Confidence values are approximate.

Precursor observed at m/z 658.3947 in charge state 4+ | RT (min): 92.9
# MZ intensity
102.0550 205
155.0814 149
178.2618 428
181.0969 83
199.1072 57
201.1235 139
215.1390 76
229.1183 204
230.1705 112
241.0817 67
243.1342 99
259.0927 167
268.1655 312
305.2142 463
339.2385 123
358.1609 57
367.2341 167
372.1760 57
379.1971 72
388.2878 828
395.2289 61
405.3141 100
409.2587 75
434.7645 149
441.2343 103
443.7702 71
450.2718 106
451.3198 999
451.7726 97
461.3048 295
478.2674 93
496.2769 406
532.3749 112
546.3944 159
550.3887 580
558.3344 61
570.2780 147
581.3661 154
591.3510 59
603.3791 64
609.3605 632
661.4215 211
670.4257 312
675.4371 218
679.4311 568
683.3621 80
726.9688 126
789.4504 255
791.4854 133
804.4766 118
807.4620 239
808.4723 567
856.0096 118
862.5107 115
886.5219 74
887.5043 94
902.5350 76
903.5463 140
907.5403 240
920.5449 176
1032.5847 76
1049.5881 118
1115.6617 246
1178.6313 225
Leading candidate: PGIVELPTLEELK(tmtpro)VEEVK(tmtpro) (99%)
Modified residues: a TMTpro tag on K13 and a TMTpro tag on K18 | Molecular formula: C108[13C]14H206N22[15N]4O36 | Calculated mass: 2629.5439 Da | Backbone bonds with an ion: 15 of 17 | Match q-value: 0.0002 | Protein: NADH dehydrogenase [ubiquinone] 1 alpha subcomplex subunit 8 (Ndufa8, Q9DCJ5) | Location: 2-19 | Taxon: Mus musculus
Assigned peaks: E immonium at 102.06 | b2 at 155.08 | internal PT-H2O at 181.10 | internal PT at 199.11 | internal VE-CO at 201.12 | internal TL at 215.14 | internal VE at 229.12 | internal EE-H2O at 241.08 | internal EL at 243.13 | internal EE at 259.09 | b3 at 268.17 | tag ion at 305.21 | a4 at 339.24 | internal VEE at 358.16 | b4 at 367.23 | internal LEE at 372.18 | internal ELPT at 441.23 | y1 at 451.32 | b5-H2O at 478.27 | b5 at 496.28 | y2-H2O at 532.37 | internal LK(tmtpro) at 546.39 | y2 at 550.39 | internal PTLEE at 570.28 | a6 at 581.37 | b6-H2O at 591.35 | b6 at 609.36 | y3-H2O at 661.42 | y6(2+) at 670.43 | internal ELK(tmtpro) at 675.44 | y3 at 679.43 | internal PTLEEL at 683.36 | y7(2+) at 726.97 | b8-H2O at 789.45 | y8(2+) at 791.49 | internal EELK(tmtpro) at 804.48 | b8 at 807.46 | y4 at 808.47 | y9(2+) at 856.01 | b13(2+) at 862.51 | b9-H2O at 902.54 | y5 at 907.54 | b9 at 920.54 | b16-NH3(2+) at 1032.58 | b10 at 1049.59 | b11 at 1178.63

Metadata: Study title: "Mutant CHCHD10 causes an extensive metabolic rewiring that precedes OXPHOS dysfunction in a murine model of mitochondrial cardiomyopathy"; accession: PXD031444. Species: Mus musculus. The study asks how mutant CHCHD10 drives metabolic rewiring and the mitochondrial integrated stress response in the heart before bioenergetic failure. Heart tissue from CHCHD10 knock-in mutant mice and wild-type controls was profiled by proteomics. Sample details: material: heart. Digestion of the proteins employed trypsin. Which instrument and fragmentation? Orbitrap Fusion Lumos and HCD.